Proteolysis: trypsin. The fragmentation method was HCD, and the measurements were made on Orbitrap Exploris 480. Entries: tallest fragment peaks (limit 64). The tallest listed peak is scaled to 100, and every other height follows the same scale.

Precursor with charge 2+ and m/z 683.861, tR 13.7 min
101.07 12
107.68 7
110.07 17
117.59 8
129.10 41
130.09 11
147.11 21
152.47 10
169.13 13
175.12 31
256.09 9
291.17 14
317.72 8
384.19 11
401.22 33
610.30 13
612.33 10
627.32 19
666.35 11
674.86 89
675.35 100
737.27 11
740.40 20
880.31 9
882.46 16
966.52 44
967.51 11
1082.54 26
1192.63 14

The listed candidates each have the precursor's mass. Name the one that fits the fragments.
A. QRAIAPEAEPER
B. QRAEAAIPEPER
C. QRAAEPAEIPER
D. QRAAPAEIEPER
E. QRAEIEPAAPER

Option B. Totals of matched b and y ions: 4 for A, 7 for B, 4 for C, 4 for D and 5 for E.

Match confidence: 99%
Peaks accounted for: y1 = 175.12, y3 = 401.22, y8 = 882.46, y10 = 1082.54, b6 = 627.32, b7 = 740.40, b9 = 966.52, y3-NH3 = 384.19, b6-NH3 = 610.30, a1 = 101.07, prec-H2O++ = 674.86, prec-NH3++ = 675.35